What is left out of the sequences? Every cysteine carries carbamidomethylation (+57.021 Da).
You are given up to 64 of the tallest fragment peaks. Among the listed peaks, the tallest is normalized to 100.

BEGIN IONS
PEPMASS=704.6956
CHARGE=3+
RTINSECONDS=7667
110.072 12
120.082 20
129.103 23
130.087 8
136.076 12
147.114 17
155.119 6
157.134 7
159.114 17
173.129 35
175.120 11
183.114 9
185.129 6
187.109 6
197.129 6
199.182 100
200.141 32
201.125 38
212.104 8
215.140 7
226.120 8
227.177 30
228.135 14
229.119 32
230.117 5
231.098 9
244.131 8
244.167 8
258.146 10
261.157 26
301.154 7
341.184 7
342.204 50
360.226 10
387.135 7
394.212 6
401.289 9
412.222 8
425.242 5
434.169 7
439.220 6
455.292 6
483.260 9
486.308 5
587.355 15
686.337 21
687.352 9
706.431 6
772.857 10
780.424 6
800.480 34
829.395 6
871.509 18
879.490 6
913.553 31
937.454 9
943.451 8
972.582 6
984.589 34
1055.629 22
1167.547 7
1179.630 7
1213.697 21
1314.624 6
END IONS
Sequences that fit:
1) LIDLLTEFTEHNPNDVNK - 0.99
PTMs: none; Formula: C93H146N24O32; Precursor error: +5.4 ppm; Share of listed intensity explained: 37%; Protein match: Protein phosphatase 2A structural subunit (TPD3, Q5ADN1); Protein's organism: Candida albicans; Precursor neutral mass: 2111.065 Da; Order taken from the database: T6-E7, T9-E10, H11-D15
Interpreted peaks: 110.072: imm(H) | 120.082: imm(F) | 129.103: y1-18 | 130.087: y1-17 | 147.114: y1 | 199.182: a2 | 227.177: b2 | 244.131: y2-17 | 261.157: y2 | 342.204: b3 | 360.226: y3 | 455.292: b4 | 772.857: y13^2+ | 829.395: y14^2+ | 937.454: y8 | 943.451: y16^2+ | 1167.547: y10 | 1314.624: y11

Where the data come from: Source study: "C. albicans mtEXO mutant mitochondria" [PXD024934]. organism=Candida albicans. Conditions of this sample: material: isolated mitochondria; extract: FASP trypsin digest. The enzyme used for digestion was trypsin. Data were collected with HCD fragmentation on LTQ Orbitrap Elite.